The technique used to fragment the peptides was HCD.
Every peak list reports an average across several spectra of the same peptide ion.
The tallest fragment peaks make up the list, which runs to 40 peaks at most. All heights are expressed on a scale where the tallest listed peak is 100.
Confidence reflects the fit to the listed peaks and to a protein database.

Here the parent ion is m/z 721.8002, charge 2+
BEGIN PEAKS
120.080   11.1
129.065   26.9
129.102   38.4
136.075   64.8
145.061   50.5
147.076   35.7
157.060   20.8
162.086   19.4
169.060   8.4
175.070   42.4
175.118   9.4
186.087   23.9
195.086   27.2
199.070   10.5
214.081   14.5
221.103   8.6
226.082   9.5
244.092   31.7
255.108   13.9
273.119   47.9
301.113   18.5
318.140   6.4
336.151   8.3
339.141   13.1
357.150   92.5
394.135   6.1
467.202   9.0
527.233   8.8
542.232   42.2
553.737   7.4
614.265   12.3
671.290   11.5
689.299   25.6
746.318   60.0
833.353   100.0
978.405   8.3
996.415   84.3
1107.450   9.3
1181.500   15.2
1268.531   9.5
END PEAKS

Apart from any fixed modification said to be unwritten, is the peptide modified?
None.

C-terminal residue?
G, that is, glycine.

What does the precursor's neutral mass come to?
Using (m/z − 1.00728) × 2, the mass is 1441.586 Da.

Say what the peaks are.
y9 833.353
y4 357.150
y10 996.415
imm(Y) 136.075
y8 746.318
y2-H2O 145.061
int. SGQ 273.119
b2 175.070
y6 542.232
a2 147.076
b3-H2O 244.092
int. HG 195.086
y7 689.299
int. GQ 186.087
b2-H2O 157.060
b4-H2O 301.113
y12 1181.500
int. SGQ-H2O 255.108
y4-H2O 339.141
y7-H2O 671.290
imm(F) 120.080
y13 1268.531
y11-NH3 1107.450
y5-H2O 467.202
y10-H2O 978.405
y7-H2O++ 336.151
y11-H2O++ 553.737

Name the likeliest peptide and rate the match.
SSSGQYSGFGQHGSG
ID confidence: very strong

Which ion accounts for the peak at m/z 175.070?
Ion: b2. m/z: 175.070. Corresponds to the first 2 residues (SS), charge 1+.

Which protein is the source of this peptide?
Filaggrin-2 (FLG2, Q5D862), residues 876 to 890.

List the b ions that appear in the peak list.
b2.